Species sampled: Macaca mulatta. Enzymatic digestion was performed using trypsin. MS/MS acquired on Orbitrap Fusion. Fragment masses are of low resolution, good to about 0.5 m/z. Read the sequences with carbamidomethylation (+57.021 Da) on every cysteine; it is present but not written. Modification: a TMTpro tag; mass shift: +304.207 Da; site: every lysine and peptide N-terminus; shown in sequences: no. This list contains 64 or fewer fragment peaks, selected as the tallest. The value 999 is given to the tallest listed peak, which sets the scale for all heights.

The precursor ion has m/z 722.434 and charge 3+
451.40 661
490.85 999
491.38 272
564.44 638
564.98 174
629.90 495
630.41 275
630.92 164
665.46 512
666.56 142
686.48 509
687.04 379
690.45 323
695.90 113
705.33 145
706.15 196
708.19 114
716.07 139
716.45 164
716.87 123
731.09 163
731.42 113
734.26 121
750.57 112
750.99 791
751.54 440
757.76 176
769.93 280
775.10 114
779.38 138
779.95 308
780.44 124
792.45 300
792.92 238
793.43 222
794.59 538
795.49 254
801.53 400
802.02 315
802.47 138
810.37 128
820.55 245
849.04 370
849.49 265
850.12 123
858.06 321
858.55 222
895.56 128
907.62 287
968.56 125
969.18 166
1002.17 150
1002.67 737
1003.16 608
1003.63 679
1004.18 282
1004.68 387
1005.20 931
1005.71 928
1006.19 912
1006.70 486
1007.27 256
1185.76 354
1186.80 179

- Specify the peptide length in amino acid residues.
  A total of 11 residues.

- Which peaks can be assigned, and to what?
  451.40 y1; 564.44 y2; 665.46 y3; 794.59 y4; 907.62 y5; 1185.76 y7; 895.56 y10 2+; 490.85 b4 2+; 629.90 b6 2+; 686.48 b7 2+; 750.99 b8 2+; 801.53 b9 2+; 858.06 b10 2+; 716.45 prec-H2O 3+; 666.56 y3 M+1; 795.49 y4 M+1; 1186.80 y7 M+1

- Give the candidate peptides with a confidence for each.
  AGKDFMLETIK
Estimated confidence: confident
Close rivals: none found

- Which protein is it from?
  Hyaluronidase (EGK_14090, A0A8J8Y560), residues 195 to 205; number of other genes with the same peptide: 1.